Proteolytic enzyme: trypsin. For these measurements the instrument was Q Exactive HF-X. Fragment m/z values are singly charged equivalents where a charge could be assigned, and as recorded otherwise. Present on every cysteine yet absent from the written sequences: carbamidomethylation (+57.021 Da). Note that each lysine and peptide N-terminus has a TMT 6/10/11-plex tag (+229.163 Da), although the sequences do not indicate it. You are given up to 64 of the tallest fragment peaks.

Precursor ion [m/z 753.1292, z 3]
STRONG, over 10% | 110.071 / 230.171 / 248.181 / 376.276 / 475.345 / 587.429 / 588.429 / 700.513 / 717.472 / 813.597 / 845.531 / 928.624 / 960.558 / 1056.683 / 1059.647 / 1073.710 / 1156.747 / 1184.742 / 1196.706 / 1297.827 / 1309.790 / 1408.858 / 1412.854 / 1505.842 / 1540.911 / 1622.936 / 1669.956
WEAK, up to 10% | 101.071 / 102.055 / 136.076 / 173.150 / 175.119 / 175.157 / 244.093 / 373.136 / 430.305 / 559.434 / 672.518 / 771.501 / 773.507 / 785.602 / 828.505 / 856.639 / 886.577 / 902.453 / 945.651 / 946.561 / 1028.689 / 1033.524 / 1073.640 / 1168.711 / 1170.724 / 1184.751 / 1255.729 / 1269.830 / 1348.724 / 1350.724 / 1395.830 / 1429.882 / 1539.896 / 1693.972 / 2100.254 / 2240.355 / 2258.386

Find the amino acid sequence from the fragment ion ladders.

The neutral mass of the precursor (m/z 753.1292, 3+) is 2256.366 Da.

We read the y series from the C-terminus, starting from water plus a proton (19.018):
y1 376.276: +357.258 = K(+229.16)
y2 475.345: +99.069 = V
y3 588.429: +113.084 = L/I
y4 717.472: +129.043 = E
y5 845.531: +128.059 = Q
y6 960.558: +115.027 = D
y7 1073.640: +113.082 = L/I
Between the last y ion and the whole peptide (MH+): 1183.73 = an unresolved gap

b-ion series, N-terminus onward, starting at 1.007 (a proton):
b1 587.429: +586.422 = K(+229.16) with the terminal +229.16
b2 700.513: +113.084 = L/I
b3 813.597: +113.084 = L/I
b4 928.624: +115.027 = D
b5 1056.683: +128.059 = Q
b6 1184.742: +128.059 = Q
b7 1297.827: +113.085 = L/I
b8 1412.854: +115.027 = D
b9 1540.911: +128.057 = Q
b10 1669.956: +129.045 = E
Step from the final b ion to the whole peptide (MH+ - H2O): 569.41 = an unresolved gap

The peptide comes out as KLLDQQLDQELVK, calculated mass 2256.366 Da. Caveat: nothing in these steps tells L from I.

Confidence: secure
Fragment assignments: 928.624 b4 | 376.276 y1 | 1184.742 b6 | 1412.854 b8 | 230.171 tag ion | 1156.747 a6 | 475.345 y2 | 1056.683 b5 | 588.429 y3 | 717.472 y4 | 960.558 y6 | 700.513 b2 | 587.429 b1 | 1669.956 b10 | 1297.827 b7 | 845.531 y5 | 1540.911 b9 | 813.597 b3 | 828.505 y5-NH3 | 1028.689 a5 | 672.518 a2 | 101.071 immonium Q | 244.093 int(DQ) | 559.434 a1 | 785.602 a3 | 1073.640 y7 | 1395.830 b8-NH3 | 373.136 int(DQE) | 102.055 immonium E | 1269.830 a7